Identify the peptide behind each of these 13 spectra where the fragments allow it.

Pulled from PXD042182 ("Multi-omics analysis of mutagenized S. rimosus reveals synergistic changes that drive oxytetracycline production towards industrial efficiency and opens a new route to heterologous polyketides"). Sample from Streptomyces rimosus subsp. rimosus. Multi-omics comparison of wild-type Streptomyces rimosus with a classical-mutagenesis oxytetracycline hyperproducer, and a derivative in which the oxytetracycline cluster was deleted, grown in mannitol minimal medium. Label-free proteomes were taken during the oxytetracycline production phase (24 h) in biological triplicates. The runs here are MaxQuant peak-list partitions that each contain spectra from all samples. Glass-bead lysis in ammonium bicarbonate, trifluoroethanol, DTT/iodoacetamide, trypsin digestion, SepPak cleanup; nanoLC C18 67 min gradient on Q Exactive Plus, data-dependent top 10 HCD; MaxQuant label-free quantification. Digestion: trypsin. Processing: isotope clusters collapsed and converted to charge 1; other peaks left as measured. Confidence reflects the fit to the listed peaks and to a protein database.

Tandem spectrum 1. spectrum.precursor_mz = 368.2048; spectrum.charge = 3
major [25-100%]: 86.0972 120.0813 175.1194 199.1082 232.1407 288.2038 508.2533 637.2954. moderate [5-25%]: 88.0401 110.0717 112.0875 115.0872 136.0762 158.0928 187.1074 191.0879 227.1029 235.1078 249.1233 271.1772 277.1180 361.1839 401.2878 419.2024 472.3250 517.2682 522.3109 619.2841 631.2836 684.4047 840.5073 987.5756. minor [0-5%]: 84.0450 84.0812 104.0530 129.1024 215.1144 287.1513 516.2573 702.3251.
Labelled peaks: {"86.0972": "immonium L/I", "88.0401": "a1", "112.0875": "immonium R-NH3", "120.0813": "immonium F", "158.0928": "y1-NH3", "175.1194": "y1", "235.1078": "a2", "271.1772": "y2-NH3", "288.2038": "y2", "401.2878": "y3", "419.2024": "b3", "472.3250": "y4", "516.2573": "b4", "631.2836": "b5", "684.4047": "y6", "702.3251": "b6", "840.5073": "y7", "987.5756": "y8"}
Matches:
  DFRPDAIIR	0.99
Molecular formula: C49H79N15O14
Backbone bonds with an ion: 8 of 8
Species: Streptomyces rimosus
Order not fixed by the main ion series: none

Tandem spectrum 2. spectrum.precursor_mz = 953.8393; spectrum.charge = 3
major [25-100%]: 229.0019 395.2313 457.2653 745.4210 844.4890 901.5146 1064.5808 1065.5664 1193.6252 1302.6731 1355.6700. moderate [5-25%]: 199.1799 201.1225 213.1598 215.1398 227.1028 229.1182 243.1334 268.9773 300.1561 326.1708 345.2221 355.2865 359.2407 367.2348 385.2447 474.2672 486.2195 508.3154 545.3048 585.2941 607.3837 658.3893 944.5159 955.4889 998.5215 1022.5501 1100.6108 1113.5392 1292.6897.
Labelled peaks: {"201.1225": "int SI", "213.1598": "int IV", "215.1398": "int LE-CO", "229.1182": "int EV", "243.1334": "int LE", "300.1561": "b3", "359.2407": "y3", "474.2672": "y4", "486.2195": "b5", "545.3048": "y5", "585.2941": "b6", "658.3893": "y6", "745.4210": "y7", "844.4890": "y8", "901.5146": "y9", "998.5215": "b10", "1064.5808": "y10", "1065.5664": "y20-NH3 2+", "1113.5392": "b11", "1193.6252": "y11", "1292.6897": "y12", "1355.6700": "b13"}
Matches:
  AEVGEVQTALDLEIVVEYGVSIADLAR	0.99
Molecular formula: C126H207N31O44
Backbone bonds with an ion: 16 of 26
Species: Streptomyces rimosus
Order not fixed by the main ion series: A1-V3, G4-E5, Q7-L10, L12-E13, I14-V15, L25-R27

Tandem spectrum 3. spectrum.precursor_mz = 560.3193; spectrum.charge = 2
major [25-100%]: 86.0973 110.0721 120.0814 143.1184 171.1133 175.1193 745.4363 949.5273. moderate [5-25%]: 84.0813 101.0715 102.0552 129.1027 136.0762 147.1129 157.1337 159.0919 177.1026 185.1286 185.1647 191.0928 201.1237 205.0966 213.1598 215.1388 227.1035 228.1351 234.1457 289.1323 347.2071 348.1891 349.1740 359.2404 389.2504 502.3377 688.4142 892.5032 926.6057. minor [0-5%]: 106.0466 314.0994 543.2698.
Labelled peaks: {"86.0973": "immonium L/I", "120.0814": "immonium F", "143.1184": "a2", "159.0919": "immonium W", "171.1133": "b2", "175.1193": "y1", "177.1026": "int GF-CO", "205.0966": "int GF", "215.1388": "int IT", "228.1351": "b3", "389.2504": "y3", "502.3377": "y4", "688.4142": "y5", "745.4363": "y6", "892.5032": "y7", "949.5273": "y8"}
Matches:
  AVGFGWITLR	0.99
Molecular formula: C54H82N14O12
Backbone bonds with an ion: 7 of 9
Species: Streptomyces rimosus
Order not fixed by the main ion series: A1-V2, T8-L9

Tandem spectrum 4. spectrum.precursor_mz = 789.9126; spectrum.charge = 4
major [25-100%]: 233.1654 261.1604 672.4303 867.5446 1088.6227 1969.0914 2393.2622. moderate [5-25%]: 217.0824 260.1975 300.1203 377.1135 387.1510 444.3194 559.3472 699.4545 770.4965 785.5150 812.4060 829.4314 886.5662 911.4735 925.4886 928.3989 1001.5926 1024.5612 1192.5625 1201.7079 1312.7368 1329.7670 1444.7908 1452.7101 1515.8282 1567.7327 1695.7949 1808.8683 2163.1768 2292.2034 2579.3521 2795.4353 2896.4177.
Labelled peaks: {"217.0824": "int SE", "233.1654": "a2", "260.1975": "y2", "261.1604": "b2", "444.3194": "y4", "559.3472": "y5", "672.4303": "y6", "785.5150": "y7", "812.4060": "b15-H2O 2+", "886.5662": "y8", "1001.5926": "y9", "1088.6227": "y10", "1201.7079": "y11", "1312.7368": "y12-NH3", "1329.7670": "y12", "1444.7908": "y13", "1515.8282": "y14", "1969.0914": "y18", "2163.1768": "y20", "2292.2034": "y21", "2393.2622": "y22", "2579.3521": "y24", "2795.4353": "y26"}
Matches:
  LFTSESVTEGHPDKIADQISDTILDALLK	0.99
Molecular formula: C139H226N34O49
Backbone bonds with an ion: 19 of 28
Species: Streptomyces rimosus
Order not fixed by the main ion series: L1-F2, S4-E5, S6-V7, G10-H11, P12-I15, A26-L27, L28-K29

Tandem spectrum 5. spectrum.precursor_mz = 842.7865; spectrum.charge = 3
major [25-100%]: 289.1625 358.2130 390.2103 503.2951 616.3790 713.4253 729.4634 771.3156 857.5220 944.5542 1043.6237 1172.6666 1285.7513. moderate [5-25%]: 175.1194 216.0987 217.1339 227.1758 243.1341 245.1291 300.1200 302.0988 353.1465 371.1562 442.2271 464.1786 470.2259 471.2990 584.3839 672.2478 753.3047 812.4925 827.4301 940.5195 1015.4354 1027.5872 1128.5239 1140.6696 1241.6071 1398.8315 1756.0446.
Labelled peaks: {"175.1194": "y1", "216.0987": "int SQ", "217.1339": "int PF-CO", "227.1758": "int LL", "243.1341": "int LE", "245.1291": "int PF", "289.1625": "y3", "300.1200": "int PDS", "302.0988": "b3", "358.2130": "int PFL", "371.1562": "int PDSA", "390.2103": "y4", "470.2259": "int PDSAV", "471.2990": "int PFLL", "503.2951": "y5", "584.3839": "int PFLLL", "616.3790": "y6", "672.2478": "b7", "713.4253": "int PFLLLE", "729.4634": "y7", "753.3047": "b8-H2O", "771.3156": "b8", "857.5220": "y8", "944.5542": "y9", "1015.4354": "b10", "1043.6237": "y10", "1128.5239": "b11", "1172.6666": "y11", "1241.6071": "b12", "1285.7513": "y12", "1398.8315": "y13", "1756.0446": "y16"}
Matches:
  GDEPDSAVPFLLLEVSQLLLTGGR	0.99
Molecular formula: C113H184N28O37
Backbone bonds with an ion: 16 of 23
Species: Streptomyces rimosus
Order not fixed by the main ion series: G1-E3, P4-A7, P9-F10

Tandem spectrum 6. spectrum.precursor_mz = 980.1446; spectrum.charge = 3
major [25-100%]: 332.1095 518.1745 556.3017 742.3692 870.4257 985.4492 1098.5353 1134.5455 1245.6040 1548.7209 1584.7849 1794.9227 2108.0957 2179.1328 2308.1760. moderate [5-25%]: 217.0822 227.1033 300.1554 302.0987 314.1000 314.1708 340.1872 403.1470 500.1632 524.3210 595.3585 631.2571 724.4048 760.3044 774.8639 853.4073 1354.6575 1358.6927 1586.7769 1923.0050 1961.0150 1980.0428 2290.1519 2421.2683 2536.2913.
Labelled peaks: {"217.0822": "b2", "227.1033": "int PE", "300.1554": "int ADI", "302.0987": "int DAD", "314.1000": "b3-H2O", "314.1708": "int IEA", "332.1095": "b3", "340.1872": "int IPE", "403.1470": "b4", "500.1632": "b5-H2O", "518.1745": "b5", "556.3017": "y4", "631.2571": "b6", "742.3692": "y6", "760.3044": "b7", "870.4257": "y7", "985.4492": "y8", "1098.5353": "y9", "1245.6040": "y10", "1354.6575": "b14", "1358.6927": "y11", "1584.7849": "y13", "1794.9227": "y15", "1923.0050": "y16", "1980.0428": "y17", "2108.0957": "y19", "2179.1328": "y20", "2290.1519": "y21-H2O", "2308.1760": "y21", "2421.2683": "y22", "2536.2913": "y23"}
Matches:
  DTDADIEAGAGKPIPEIFIDQGEPHFR	0.99
Molecular formula: C130H196N34O44
Backbone bonds with an ion: 18 of 26
Species: Streptomyces rimosus
Order not fixed by the main ion series: D1-T2, G9-A10, P13-I14, P15-E16, G22-E23, P24-R27

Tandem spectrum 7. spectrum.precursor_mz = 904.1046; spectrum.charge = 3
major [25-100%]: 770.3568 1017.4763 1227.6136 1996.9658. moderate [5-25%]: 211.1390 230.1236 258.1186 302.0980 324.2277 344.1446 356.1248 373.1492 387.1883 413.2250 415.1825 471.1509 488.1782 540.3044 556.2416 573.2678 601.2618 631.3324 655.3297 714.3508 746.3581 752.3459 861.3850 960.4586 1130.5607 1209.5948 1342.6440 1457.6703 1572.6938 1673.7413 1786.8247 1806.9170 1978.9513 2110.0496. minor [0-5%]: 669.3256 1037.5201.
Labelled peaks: {"302.0980": "int ADD", "324.2277": "int IIP", "344.1446": "int DDI", "373.1492": "b3", "413.2250": "y3", "415.1825": "int ADDI", "488.1782": "b4", "540.3044": "int PLLTD", "573.2678": "a5", "601.2618": "b5", "631.3324": "y5", "655.3297": "int PLLTDD", "714.3508": "b6", "746.3581": "y6", "861.3850": "y7", "960.4586": "y8", "1017.4763": "y9", "1130.5607": "y10", "1209.5948": "y11-H2O", "1227.6136": "y11", "1342.6440": "y12", "1457.6703": "y13", "1572.6938": "y14", "1673.7413": "y15", "1786.8247": "y16", "1978.9513": "y18-H2O", "1996.9658": "y18", "2110.0496": "y19"}
Matches:
  WADDIIPLLTDDDPLGVDDFATHR	0.99
Molecular formula: C121H180N30O41
Backbone bonds with an ion: 17 of 23
Species: Streptomyces rimosus
Order not fixed by the main ion series: W1-D3, P7-L8, F20-A21, T22-R24

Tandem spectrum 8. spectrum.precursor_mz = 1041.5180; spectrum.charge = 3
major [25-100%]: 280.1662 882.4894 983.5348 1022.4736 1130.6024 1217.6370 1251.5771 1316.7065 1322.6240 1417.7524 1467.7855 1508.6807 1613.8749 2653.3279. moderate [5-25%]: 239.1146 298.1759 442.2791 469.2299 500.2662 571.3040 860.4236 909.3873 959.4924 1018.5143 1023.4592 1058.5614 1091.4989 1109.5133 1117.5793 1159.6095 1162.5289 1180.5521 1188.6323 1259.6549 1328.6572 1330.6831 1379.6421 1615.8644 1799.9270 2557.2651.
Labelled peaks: {"239.1146": "b2", "280.1662": "int PVT-H2O", "298.1759": "int PVT", "500.2662": "y4", "571.3040": "y5", "882.4894": "y8", "909.3873": "b8", "983.5348": "y9", "1022.4736": "b9", "1091.4989": "b10-H2O", "1109.5133": "b10", "1130.6024": "y10", "1162.5289": "b11-H2O", "1180.5521": "b11", "1217.6370": "y11", "1251.5771": "b12", "1316.7065": "y12", "1322.6240": "b13", "1379.6421": "b14", "1417.7524": "y13", "1508.6807": "b15", "1613.8749": "y15", "1799.9270": "y17"}
Matches:
  HTPEMAQNLSAAAGEPVTVSFTPTLAPMPR via the M+1 peak	0.90
Molecular formula: C136H217N37O43S2
Backbone bonds with an ion: 17 of 29
Order not fixed by the main ion series: H1-T2, P3-N8, P16-V17, P23-L25, P27-R30

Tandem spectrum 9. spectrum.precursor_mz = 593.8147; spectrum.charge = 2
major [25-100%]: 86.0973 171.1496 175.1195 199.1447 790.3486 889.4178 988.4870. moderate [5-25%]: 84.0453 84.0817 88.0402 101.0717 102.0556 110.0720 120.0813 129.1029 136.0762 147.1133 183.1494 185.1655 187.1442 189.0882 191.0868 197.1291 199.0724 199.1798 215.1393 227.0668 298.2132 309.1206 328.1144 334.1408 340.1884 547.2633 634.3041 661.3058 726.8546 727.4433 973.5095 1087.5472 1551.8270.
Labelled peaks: {"84.0453": "immonium E-H2O", "88.0402": "immonium D", "102.0556": "immonium E", "171.1496": "a2", "175.1195": "y1", "199.1447": "b2", "298.2132": "b3", "547.2633": "y4", "661.3058": "y5", "790.3486": "y6", "889.4178": "y7", "988.4870": "y8", "1087.5472": "y9"}
Matches:
  VVVVENWADR	0.99
Molecular formula: C53H83N15O16
Backbone bonds with an ion: 7 of 9
Species: Streptomyces rimosus
Order not fixed by the main ion series: W7-D9

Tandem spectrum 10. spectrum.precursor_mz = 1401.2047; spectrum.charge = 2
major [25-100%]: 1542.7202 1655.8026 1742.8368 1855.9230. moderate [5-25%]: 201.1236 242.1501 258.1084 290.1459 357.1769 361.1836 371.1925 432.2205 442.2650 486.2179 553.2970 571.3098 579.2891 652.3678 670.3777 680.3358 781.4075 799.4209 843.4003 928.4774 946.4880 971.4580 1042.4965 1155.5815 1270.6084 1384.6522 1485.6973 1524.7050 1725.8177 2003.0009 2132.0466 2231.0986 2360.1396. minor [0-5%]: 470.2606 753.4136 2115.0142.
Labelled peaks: {"201.1236": "b2", "242.1501": "int LQ", "258.1084": "int QE", "290.1459": "y2", "357.1769": "int QEV", "361.1836": "y3", "371.1925": "int LQE", "432.2205": "y4", "442.2650": "b4", "470.2606": "int LQEV", "486.2179": "int QEVE", "553.2970": "b5-H2O", "571.3098": "b5", "579.2891": "y5", "652.3678": "b6-H2O", "670.3777": "b6", "680.3358": "y6", "781.4075": "b7-H2O", "799.4209": "b7", "843.4003": "y7", "946.4880": "b8", "971.4580": "y8", "1042.4965": "y9", "1155.5815": "y10", "1270.6084": "y11", "1384.6522": "y12", "1485.6973": "y13", "1524.7050": "y14-H2O", "1542.7202": "y14", "1655.8026": "y15", "1725.8177": "y16-NH3", "1742.8368": "y16", "1855.9230": "y17", "2003.0009": "y18", "2115.0142": "y19-NH3", "2132.0466": "y19", "2231.0986": "y20", "2360.1396": "y21"}
Matches:
  SILQEVEFLSLGTNDLAQYTFAADR	0.99
Molecular formula: C125H193N31O42
Backbone bonds with an ion: 21 of 24
Species: Streptomyces rimosus
Order not fixed by the main ion series: S1-I2, L3-Q4, D24-R25

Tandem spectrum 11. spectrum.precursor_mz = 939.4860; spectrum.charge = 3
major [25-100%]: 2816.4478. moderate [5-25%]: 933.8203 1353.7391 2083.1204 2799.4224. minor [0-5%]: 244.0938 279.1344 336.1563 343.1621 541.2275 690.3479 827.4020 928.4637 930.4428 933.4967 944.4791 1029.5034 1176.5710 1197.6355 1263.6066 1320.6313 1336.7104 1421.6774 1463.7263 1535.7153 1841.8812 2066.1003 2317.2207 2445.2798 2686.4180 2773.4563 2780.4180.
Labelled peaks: {"933.8203": "precursor-NH3 3+", "944.4791": "y9", "1197.6355": "y11", "1336.7104": "y12-NH3", "1353.7391": "y12", "1463.7263": "b14", "2066.1003": "y19-NH3", "2083.1204": "y19", "2317.2207": "y21", "2445.2798": "y23", "2816.4478": "precursor"}
Matches:
  ELEGASFPHGLPLDRPRPETLSGQGR	0.60
  something else	0.40

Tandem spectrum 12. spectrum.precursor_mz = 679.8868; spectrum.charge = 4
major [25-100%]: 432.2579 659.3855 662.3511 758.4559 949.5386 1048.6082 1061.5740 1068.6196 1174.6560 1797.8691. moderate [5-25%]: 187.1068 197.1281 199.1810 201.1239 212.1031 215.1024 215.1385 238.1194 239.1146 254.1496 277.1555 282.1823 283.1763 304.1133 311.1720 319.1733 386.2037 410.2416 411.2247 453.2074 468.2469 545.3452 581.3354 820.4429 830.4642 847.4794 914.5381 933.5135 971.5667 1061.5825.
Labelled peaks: {"201.1239": "int LS", "212.1031": "int PGG", "282.1823": "b3", "304.1133": "int TSD", "311.1720": "int PGGV", "319.1733": "y3", "410.2416": "int PGGVV", "432.2579": "y4", "545.3452": "y5", "659.3855": "y6", "758.4559": "y7", "914.5381": "y9", "949.5386": "b10", "971.5667": "y10", "1048.6082": "b11", "1068.6196": "y11"}
Matches:
  APLPALSLGEVLATSDLPGGVVNILSGR	0.90
Molecular formula: C121H206N32O38
Backbone bonds with an ion: 11 of 27
Species: Streptomyces rimosus
Order not fixed by the main ion series: A1-L3, P4-E10, L12-L17, G20-V21, S26-R28

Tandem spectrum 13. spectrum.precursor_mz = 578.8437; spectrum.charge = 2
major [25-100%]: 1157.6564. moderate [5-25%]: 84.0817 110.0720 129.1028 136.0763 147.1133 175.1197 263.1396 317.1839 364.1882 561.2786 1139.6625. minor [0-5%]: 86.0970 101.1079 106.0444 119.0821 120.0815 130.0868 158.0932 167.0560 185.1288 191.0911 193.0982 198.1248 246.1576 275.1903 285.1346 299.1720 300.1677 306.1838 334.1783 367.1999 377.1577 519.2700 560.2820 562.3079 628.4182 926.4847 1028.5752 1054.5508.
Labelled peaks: {"84.0817": "immonium K-NH3", "86.0970": "immonium L/I", "101.1079": "a1", "158.0932": "y1-NH3", "175.1197": "y1", "628.4182": "y6", "1028.5752": "y9"}
Matches:
  KREDALAVVR	0.90
Molecular formula: C49H89N17O15
Backbone bonds with an ion: 3 of 9
Species: Streptomyces rimosus
Order not fixed by the main ion series: R2-D4, A5-V9